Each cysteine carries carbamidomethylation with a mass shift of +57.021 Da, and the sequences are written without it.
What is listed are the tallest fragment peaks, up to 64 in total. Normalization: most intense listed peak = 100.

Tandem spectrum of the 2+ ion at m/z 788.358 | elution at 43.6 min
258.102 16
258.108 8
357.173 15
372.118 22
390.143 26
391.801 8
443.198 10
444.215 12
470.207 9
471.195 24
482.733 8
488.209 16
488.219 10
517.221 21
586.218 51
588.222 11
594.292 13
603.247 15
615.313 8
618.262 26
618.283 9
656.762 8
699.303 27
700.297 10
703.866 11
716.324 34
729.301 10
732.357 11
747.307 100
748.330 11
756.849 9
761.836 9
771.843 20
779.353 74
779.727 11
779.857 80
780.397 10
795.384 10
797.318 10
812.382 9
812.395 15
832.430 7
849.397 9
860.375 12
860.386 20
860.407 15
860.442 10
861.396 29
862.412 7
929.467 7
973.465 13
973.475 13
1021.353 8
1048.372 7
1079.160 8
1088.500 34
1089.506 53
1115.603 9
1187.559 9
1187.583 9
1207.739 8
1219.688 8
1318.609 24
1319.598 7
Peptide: QEMVDIIETVY[Phospho]R
Certainty: 0.99
Mods: phosphorylation on Y11
Elemental formula: C65H107N16O25PS
Theoretical neutral mass: 1574.7052 Da
Share of listed intensity explained: 55%
Bond coverage: 8 of 11
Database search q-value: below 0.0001
From protein: Thioredoxin-like protein 4A (TXNL4A, P83876)
Position in protein: 110-121
Species: Homo sapiens
Order taken from the database: Q1-E2, V10-R12
Peak labels: 517.221 y3; 618.262 y4; 747.307 y5; 860.386 y6; 973.475 y7; 1088.500 y8; 1187.559 y9; 594.292 y9++; 1318.609 y10; 258.108 b2; 488.219 b4; 603.247 b5; 716.324 b6; 729.301 y5-H2O; 372.118 b3-NH3; 470.207 b4-H2O; 471.195 b4-NH3; 586.218 b5-NH3; 699.303 b6-NH3; 812.382 b7-NH3; 779.353 precursor-H2O++; 779.857 precursor-NH3++

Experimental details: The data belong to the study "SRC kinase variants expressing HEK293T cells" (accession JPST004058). The biological material was derived from Homo sapiens. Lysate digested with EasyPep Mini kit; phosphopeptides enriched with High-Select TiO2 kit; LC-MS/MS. Recorded for this sample: strain: HEK293T; material: cell lysate; extract: TiO2 phosphopeptide enrichment. Cleavage enzyme: trypsin.